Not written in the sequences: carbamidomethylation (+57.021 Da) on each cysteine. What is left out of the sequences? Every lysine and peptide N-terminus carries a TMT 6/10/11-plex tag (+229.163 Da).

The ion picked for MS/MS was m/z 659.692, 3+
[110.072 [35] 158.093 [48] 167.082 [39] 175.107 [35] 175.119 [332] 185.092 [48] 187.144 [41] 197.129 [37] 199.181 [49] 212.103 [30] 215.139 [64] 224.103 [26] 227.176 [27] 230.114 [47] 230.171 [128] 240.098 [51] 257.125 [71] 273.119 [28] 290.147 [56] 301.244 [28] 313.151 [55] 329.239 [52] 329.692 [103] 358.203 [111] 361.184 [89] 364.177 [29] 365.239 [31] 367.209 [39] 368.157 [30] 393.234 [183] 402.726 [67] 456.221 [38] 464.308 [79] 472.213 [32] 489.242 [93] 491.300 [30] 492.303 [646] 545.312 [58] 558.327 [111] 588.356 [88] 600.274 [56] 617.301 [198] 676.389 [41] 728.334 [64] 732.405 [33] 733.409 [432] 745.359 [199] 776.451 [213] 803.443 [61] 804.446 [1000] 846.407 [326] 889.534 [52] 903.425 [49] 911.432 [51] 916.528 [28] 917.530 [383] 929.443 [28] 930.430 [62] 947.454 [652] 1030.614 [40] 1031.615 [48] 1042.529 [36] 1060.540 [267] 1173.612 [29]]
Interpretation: YVPSGAIITTQQQADR
Confidence in the match: 99%
Mods: only the fixed ones
Elemental formula: C83[13C]4H142N23[15N]O28
Matched intensity: 85%
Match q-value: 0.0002
Measured neutral mass: 1976.054 Da
Residues the ladder does not order: P3-S4
Assigned peaks:
- 804.446: b6
- 947.454: y8
- 492.303: b2
- 733.409: b5
- 917.530: b7
- 175.119: y1
- 846.407: y7
- 1060.540: y9
- 776.451: a6
- 745.359: y6
- 617.301: y5
- 393.234: b1
- 230.171: tag ion
- 489.242: y4
- 361.184: y3
- 464.308: a2
- 257.125: internal QQ
- 215.139: internal IT
- 728.334: y6-NH3
- 930.430: y8-NH3
- 600.274: y5-NH3
- 290.147: y2
- 313.151: internal PSGA
- 889.534: a7
- 199.181: internal II-CO
- 158.093: y1-NH3
- 1031.615: b8 M+1
- 185.092: internal PS
- 230.114: internal TQ
- 676.389: b4
- 187.144: internal IT-CO
- 1030.614: b8
- 167.082: internal PS-H2O
- 456.221: internal QQQA
- 197.129: internal VP
- 1042.529: y9-H2O
- 472.213: y4-NH3
- 365.239: a1
- 212.103: internal TQ-H2O
- 364.177: y6-H2O++
- 273.119: y2-NH3
- 929.443: y8-H2O
- 227.176: internal II

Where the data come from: Material from Synechococcus elongatus PCC 7942 = FACHB-805 was analysed. Proteins were digested with trypsin. Spectra were recorded on Orbitrap Fusion Lumos using HCD fragmentation.